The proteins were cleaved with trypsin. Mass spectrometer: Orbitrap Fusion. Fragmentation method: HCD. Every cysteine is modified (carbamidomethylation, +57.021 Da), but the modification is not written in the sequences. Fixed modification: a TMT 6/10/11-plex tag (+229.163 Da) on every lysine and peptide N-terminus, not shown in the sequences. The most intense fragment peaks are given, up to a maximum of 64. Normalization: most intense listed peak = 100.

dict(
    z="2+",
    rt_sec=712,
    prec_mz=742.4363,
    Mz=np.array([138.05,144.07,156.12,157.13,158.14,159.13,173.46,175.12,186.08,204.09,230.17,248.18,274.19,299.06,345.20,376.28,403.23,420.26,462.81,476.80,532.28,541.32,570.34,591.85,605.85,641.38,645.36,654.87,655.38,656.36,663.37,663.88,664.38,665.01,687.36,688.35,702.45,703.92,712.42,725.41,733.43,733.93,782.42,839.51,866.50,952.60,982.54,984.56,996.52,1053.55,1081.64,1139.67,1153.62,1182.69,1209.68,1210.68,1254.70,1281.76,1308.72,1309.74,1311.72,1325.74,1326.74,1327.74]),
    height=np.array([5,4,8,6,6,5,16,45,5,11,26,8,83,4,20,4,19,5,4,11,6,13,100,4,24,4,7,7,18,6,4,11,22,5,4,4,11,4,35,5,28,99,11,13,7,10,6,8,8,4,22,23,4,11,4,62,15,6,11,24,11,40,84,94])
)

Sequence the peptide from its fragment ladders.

Precursor m/z 742.4363, charge 2+, neutral mass 1482.858 Da.

y series, read from the C-terminus, beginning at water plus a proton (19.018):
y1 175.12: +156.10 = R
y2 274.19: +99.07 = V
y3 403.23: +129.04 = E
y4 532.28: +129.05 = E
y5 645.36: +113.08 = L/I
y6 782.42: +137.06 = H
y7 1139.67: +357.25 = K(+229.16)
MH+ minus the last y ion: 344.20 = D with the terminal +229.16

b series, read from the N-terminus, beginning at a proton (1.007):
b1 345.20: +344.19 = D with the terminal +229.16
b2 702.45: +357.25 = K(+229.16)
b3 839.51: +137.06 = H
b4 952.60: +113.09 = L/I
b5 1081.64: +129.04 = E
b6 1210.68: +129.04 = E
b7 1309.74: +99.06 = V
Step from the last b ion to MH+ less water: 156.11 = R

Peptide match DKHIEEVR; calc. mass 1482.856 Da. Telling L from I takes more than these masses.

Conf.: near certain
Peak labels: 175.12: y1; 230.17: tag ion; 274.19: y2; 345.20: b1; 403.23: y3; 476.80: b4^2+; 532.28: y4; 541.32: b5^2+; 570.34: y7^2+; 605.85: b6^2+; 645.36: y5; 655.38: b7^2+; 702.45: b2; 733.43: prec-H2O^2+; 733.93: prec-NH3^2+; 782.42: y6; 839.51: b3; 952.60: b4; 1081.64: b5; 1139.67: y7; 1182.69: a6; 1210.68: b6; 1281.76: a7; 1309.74: b7